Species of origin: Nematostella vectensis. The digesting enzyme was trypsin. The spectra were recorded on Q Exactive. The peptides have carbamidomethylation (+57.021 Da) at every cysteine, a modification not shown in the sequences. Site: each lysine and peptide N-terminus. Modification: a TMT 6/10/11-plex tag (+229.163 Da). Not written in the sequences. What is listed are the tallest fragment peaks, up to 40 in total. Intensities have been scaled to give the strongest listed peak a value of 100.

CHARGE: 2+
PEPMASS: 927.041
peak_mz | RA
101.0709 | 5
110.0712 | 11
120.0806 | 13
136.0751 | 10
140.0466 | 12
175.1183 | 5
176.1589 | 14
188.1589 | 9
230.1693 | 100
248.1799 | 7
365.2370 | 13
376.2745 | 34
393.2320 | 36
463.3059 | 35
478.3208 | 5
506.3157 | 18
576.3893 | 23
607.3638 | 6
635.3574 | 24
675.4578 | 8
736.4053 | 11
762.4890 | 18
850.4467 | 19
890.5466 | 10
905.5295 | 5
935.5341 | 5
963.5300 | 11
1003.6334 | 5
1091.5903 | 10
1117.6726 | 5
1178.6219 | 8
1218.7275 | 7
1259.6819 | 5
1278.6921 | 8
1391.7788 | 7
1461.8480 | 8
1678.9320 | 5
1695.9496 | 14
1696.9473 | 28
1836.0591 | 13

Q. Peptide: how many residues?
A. Residues: 12.

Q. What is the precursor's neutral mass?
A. The value is 1852.067 Da, the product of (m/z − 1.00728) and 2.

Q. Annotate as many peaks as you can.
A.
y1 +K: 376.2745
y2 +S: 463.3059
y3 +I: 576.3893
y4 +V: 675.4578
y5 +S: 762.4890
y6 +Q: 890.5466
y7 +L: 1003.6334
y8 +N: 1117.6726
y9 +T: 1218.7275
b1 +Y: 393.2320
b2 +L: 506.3157
b3 +E: 635.3574
b4 +T: 736.4053
b5 +N: 850.4467
b6 +L: 963.5300
b7 +Q: 1091.5903
b8 +S: 1178.6219
b9-18: 1259.6819
a1: 365.2370
a2: 478.3208
a3: 607.3638
a6: 935.5341
imm. Q: 101.0709
imm. Y: 136.0751
intact tag: 230.1693

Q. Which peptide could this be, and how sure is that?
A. YLETNLQSVISK
Reliability: near certain

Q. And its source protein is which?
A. Uncharacterized protein (NEMVEDRAFT_v1g174172, A7STJ8), residues 337 to 348.

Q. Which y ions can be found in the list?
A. y1, y2, y3, y4, y5, y6, y7, y8 and y9.

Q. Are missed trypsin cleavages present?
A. No missed sites.

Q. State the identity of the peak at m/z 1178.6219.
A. The peak at m/z 1178.6219 is b8: the first 8 residues (YLETNLQS), charge 1+.